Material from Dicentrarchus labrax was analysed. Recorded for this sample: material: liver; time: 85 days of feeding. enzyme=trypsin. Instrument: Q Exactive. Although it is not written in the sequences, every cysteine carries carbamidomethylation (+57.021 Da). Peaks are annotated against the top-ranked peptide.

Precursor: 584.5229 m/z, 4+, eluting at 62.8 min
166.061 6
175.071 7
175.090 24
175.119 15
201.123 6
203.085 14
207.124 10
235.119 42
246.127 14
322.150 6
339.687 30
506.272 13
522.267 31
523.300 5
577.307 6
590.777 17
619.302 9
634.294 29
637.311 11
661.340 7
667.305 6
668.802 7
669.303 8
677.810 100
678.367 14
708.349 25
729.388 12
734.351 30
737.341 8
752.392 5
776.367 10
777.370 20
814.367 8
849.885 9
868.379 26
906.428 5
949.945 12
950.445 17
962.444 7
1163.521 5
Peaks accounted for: 175.12 [y1] | 522.27 [y4] | 678.37 [y5] | 339.69 [y5^2+] | 590.78 [y9^2+] | 634.29 [y10^2+] | 677.81 [y11^2+] | 734.35 [y12^2+] | 814.37 [y13^2+] | 849.89 [y14^2+] | 906.43 [y15^2+] | 949.95 [y16^2+] | 203.09 [b2] | 637.31 [b6] | 708.35 [b7] | 868.38 [b8] | 661.34 [y5-NH3] | 776.37 [y6-NH3] | 962.44 [y7-NH3] | 1163.52 [y9-NH3] | 668.80 [y11-H2O^2+] | 669.30 [y11-NH3^2+] | 619.30 [b6-H2O] | 175.09 [a2] | 175.07 [internal-SS] | 201.12 [internal-SL] | 207.12 [internal-PH-CO] | 235.12 [internal-PH] | 322.15 [internal-PHS] | 506.27 [internal-PHSLA] | 950.45 [y16^2+ isotope]
Possible peptides:
1) MAPHSLACISSSNWDRPYSR: 99%
Molecular formula: C99H151N31O31S2 | Calculated monoisotopic mass: 2334.0634 Da | Intensity explained: 87% | Bonds covered: 12 of 19 | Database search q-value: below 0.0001 | Protein's organism: Dicentrarchus labrax | Stretches of unproven order: M1-A2, P3-H4, S12-D15, P17-S19